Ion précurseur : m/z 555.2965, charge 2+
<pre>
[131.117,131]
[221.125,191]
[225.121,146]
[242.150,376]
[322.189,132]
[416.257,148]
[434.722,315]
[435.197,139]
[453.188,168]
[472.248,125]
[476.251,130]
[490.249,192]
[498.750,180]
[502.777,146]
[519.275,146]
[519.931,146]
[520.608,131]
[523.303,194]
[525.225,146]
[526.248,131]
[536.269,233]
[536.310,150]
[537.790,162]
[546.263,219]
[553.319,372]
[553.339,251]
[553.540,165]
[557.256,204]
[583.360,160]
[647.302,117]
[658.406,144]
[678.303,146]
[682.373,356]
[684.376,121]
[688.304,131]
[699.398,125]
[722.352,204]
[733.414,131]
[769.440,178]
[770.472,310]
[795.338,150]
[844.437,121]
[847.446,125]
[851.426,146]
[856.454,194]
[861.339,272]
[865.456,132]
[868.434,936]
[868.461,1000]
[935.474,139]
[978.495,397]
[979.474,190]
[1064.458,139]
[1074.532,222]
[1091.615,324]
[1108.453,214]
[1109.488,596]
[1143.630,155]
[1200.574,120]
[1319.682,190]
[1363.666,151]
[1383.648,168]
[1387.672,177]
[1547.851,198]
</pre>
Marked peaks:
| m/z | ion |
|---|---|
| 416.257 | y3 |
| 553.319 | y4 |
| 682.373 | y5 |
| 868.434 | y6 |
| 434.722 | y6^2 |
| 498.750 | y7^2 |
| 242.150 | b2 |
| 935.474 | b7 |
| 851.426 | y6-NH3 |
| 978.495 | y7-H2O |
| 979.474 | y7-NH3 |
| 490.249 | y7-NH3^2 |
| 225.121 | b2-NH3 |
| 453.188 | WEH internal |
Proposed peptides:
#1 LQWEHIQR (prob. 99%)
Modified residues: none | Chemical formula: C50H76N16O13 | Mass error: +0.6 ppm | Bond coverage: 6 of 7 | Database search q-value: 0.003

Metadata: Digestion protease: trypsin. Analysis was carried out on Q Exactive HF.